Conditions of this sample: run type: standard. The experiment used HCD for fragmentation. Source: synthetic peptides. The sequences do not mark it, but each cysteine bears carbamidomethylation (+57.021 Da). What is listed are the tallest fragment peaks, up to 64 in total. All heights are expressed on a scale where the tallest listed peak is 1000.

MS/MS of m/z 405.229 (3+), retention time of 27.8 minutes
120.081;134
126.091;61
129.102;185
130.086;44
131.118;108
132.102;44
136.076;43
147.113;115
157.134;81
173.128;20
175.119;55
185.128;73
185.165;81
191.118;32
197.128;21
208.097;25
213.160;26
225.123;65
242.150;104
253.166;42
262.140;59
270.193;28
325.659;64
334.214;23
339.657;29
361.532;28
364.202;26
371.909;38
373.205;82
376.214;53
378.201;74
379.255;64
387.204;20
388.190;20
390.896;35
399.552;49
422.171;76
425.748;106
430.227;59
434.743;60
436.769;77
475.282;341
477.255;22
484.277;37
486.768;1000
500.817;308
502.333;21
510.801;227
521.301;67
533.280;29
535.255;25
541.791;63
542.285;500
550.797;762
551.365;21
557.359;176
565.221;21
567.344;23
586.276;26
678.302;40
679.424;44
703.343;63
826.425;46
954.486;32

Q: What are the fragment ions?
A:
ion	m/z
y1	147.113
y2	262.140
y3	422.171
y4	535.255
y6	703.343
y7^2	430.227
y8^2	486.768
y9^2	550.797
b2	242.150
b6	679.424
y1-H2O	129.102
y1-NH3	130.086
y9-H2O^2	541.791
y9-NH3^2	542.285
b2-NH3	225.123
p-NH3^3	399.552
internal-AI-CO	157.134
internal-AI	185.128
internal-LR	270.193

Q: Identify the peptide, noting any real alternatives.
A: LQLRPAICDK 99%

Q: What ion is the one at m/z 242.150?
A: The peak at m/z 242.150 is b2: the first 2 residues (LQ), charge 1+.

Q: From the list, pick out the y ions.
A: y1, y2, y3, y4, y6, y7, y8 and y9.